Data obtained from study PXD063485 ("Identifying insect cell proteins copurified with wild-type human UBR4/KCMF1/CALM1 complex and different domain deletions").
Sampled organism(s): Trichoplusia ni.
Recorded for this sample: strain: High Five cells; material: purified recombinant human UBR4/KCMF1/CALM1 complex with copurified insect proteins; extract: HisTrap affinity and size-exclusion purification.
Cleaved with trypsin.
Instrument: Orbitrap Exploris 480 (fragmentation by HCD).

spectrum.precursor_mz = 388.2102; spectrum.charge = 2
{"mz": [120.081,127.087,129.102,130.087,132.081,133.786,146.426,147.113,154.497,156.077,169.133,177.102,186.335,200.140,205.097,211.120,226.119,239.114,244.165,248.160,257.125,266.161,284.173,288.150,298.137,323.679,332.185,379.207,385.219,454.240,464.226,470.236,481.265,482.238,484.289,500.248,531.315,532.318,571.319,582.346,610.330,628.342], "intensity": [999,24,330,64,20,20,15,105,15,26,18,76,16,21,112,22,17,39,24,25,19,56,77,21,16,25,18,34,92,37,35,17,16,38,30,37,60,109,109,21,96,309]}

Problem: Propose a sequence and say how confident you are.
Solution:
#1 FGSVTHK, confident

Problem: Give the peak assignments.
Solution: 120.08 = imm F, 129.10 = y1-H2O, 130.09 = y1-NH3, 147.11 = y1, 177.10 = a2, 205.10 = b2, 211.12 = TH-CO internal, 239.11 = TH internal, 266.16 = y2-H2O, 284.17 = y2, 379.21 = parent-H2O^2, 385.22 = y3, 484.29 = y4, 571.32 = y5, 610.33 = y6-H2O, 628.34 = y6